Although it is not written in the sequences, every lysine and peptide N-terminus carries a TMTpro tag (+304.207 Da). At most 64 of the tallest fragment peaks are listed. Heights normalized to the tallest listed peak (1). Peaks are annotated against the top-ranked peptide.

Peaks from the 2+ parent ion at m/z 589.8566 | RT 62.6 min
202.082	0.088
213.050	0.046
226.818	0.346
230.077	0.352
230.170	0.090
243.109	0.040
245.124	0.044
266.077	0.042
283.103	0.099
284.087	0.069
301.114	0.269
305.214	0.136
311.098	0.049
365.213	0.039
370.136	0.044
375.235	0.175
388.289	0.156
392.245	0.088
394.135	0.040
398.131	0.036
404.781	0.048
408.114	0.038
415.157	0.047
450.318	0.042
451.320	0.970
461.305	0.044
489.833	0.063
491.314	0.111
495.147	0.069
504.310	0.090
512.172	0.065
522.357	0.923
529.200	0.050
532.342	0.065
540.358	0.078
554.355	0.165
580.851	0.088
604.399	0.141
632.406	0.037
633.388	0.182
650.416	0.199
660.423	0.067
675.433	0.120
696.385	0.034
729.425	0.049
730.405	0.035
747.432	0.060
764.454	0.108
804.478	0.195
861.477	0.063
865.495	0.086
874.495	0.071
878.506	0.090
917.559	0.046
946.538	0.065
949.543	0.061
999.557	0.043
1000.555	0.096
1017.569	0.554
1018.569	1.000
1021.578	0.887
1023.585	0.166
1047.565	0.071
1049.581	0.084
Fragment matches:
804.478,b5
375.235,y3
604.399,b3
305.214,cleaved tag
675.433,b4
491.314,b2
392.245,b1
580.851,precursor-H2O++
917.559,b6
245.124,y2-NH3
Best match: SVIAELSR
Confidence in the match: highly likely, 90%
Backbone bonds with an ion: 6 of 7
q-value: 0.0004
Protein's organism: Bdellovibrio bacteriovorus
Measured neutral mass: 1177.699 Da

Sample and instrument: Origin (species): Bdellovibrio bacteriovorus HD100. Sample details: strain: HD100 and K-12 MG1655; material: cell pellet; genotype: wild type; medium: Ca/HEPES buffer. Digestion of the proteins employed trypsin. Run on Orbitrap Fusion Lumos.